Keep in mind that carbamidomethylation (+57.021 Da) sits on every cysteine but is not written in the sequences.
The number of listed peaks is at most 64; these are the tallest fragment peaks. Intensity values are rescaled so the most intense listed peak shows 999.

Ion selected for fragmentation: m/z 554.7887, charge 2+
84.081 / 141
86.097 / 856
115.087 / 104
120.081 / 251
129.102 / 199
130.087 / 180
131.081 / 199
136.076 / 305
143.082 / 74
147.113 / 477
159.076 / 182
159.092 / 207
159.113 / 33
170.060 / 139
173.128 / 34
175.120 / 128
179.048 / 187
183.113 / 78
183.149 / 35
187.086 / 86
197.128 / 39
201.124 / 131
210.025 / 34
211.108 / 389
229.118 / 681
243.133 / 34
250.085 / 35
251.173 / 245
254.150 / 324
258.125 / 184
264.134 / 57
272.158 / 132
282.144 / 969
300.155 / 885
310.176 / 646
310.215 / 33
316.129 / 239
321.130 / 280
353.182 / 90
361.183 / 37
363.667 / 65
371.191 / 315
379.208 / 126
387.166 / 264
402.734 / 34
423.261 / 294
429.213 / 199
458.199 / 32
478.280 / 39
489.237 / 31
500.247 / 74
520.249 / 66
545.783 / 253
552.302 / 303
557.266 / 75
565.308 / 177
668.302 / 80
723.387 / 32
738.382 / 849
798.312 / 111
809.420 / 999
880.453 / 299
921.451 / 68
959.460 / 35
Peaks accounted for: 809.420 [y6] | 282.144 [b3-18] | 300.155 [b3] | 86.097 [imm L/I] | 738.382 [y5] | 229.118 [b2] | 310.176 [y2] | 147.113 [y1] | 211.108 [b2-18] | 371.191 [b4] | 136.076 [imm Y] | 552.302 [y4] | 880.453 [y7] | 423.261 [y3] | 387.166 [internal AWE] | 545.783 [p-18^2] | 316.129 [internal WE] | 159.092 [imm W] | 129.102 [y1-18] | 131.081 [internal SA-28] | 429.213 [internal WEL] | 258.125 [internal AW] | 159.076 [internal SA] | 130.087 [y1-17] | 84.081 [imm K-17] | 272.158 [a3] | 201.124 [a2] | 115.087 [internal AA-28] | 353.182 [b4-18] | 668.302 [b6-18] | 557.266 [b5] | 143.082 [internal AA] | 500.247 [internal AWEL] | 361.183 [y5-17^2] | 243.133 [internal EL]
Matches:
1. [+27.9949]-LSAAWELYK: 85%
Modifications: formylation on the N-terminus | Backbone bonds with an ion: 7 of 8 | Measured neutral mass: 1107.563 Da | Order not shown by the fragments: L1-S2

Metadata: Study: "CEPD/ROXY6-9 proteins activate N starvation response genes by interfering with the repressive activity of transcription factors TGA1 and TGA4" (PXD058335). The sample is from Arabidopsis thaliana. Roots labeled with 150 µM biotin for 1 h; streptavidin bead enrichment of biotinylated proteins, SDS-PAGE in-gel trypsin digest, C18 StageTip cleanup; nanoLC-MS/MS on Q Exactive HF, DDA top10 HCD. The sample: strain: Col-0; material: root; treatment: biotin 150 µM, 1 h; extract: streptavidin pull-down of biotinylated proteins. Protease for the digest: trypsin. MS instrument: Q Exactive HF. The software merged each recognised isotope cluster into one peak at charge 1.